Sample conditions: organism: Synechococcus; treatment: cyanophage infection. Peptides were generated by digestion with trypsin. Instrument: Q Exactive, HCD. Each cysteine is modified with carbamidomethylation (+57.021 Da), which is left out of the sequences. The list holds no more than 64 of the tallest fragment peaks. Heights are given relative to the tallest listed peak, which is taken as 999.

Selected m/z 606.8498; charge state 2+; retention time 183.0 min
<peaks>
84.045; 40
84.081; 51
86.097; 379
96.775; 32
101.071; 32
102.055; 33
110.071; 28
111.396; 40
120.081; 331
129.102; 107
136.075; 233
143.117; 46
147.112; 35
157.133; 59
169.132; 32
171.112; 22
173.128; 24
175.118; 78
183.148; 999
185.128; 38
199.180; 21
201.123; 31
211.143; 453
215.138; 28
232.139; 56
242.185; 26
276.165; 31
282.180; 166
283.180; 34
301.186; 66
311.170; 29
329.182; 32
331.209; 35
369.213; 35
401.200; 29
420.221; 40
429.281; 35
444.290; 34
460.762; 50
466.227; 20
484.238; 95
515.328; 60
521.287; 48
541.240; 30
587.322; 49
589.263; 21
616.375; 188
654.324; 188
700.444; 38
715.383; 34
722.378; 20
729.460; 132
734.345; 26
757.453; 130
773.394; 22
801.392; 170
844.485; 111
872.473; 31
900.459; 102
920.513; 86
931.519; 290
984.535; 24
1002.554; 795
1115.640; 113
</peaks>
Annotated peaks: no ion series assigned
Possible peptides: unidentified
Neutral mass: 1211.685 Da